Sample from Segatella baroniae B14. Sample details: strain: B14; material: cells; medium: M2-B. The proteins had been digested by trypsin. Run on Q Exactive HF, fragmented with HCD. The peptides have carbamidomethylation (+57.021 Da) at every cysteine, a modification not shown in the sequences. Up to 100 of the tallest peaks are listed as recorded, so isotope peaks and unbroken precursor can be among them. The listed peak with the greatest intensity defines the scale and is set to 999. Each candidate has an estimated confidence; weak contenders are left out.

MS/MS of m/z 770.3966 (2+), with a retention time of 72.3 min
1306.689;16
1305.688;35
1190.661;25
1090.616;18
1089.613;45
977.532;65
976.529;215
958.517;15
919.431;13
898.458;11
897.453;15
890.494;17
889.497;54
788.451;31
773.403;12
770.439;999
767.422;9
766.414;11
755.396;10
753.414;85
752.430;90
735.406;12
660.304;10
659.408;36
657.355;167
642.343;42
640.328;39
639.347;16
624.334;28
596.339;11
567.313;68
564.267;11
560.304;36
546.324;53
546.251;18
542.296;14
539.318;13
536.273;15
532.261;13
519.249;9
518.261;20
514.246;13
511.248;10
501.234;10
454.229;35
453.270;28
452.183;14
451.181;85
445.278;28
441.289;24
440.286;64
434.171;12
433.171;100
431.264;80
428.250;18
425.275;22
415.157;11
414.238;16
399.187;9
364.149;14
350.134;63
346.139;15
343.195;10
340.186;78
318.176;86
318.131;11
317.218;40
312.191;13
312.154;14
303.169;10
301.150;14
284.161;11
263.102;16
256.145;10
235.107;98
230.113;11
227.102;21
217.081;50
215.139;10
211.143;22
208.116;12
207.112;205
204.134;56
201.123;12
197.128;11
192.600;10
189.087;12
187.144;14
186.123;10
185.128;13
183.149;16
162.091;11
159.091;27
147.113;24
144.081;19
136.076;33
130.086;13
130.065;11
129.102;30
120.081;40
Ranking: {"SFDTISTELTQLGK": "very strong"}
Mods: none
Source protein: UPF0237 protein PBR_1954 (PBR_1954, D8DWC4)
Location: 57-70
Peak identities:
  120.081 F immonium
  129.102 y1-18
  130.086 y1-17
  147.113 y1
  186.123 y2-18
  187.144 internal-TI-28
  189.087 internal-ST
  197.128 internal-TI-18
  201.123 internal-IS
  204.134 y2
  207.112 a2
  208.116 a2+i
  215.139 internal-TI
  217.081 internal-DT
  230.113 internal-TQ
  235.107 b2
  263.102 internal-FD
  317.218 y3
  318.131 internal-STE
  343.195 internal-LTQ
  346.139 internal-FDT-18
  350.134 b3
  364.149 internal-FDT
  428.250 y4-17
  433.171 b4-18
  434.171 b4-18+i
  445.278 y4
  451.181 b4
  452.183 b4+i
  536.273 a5
  546.251 b5-18
  546.324 y5
  564.267 b5
  659.408 y6
  788.451 y7
  889.497 y8
  890.494 y8+i
  958.517 y9-18
  976.529 y9
  977.532 y9+i
  1089.613 y10
  1090.616 y10+i
  1190.661 y11
  1305.688 y12
  1306.689 y12+i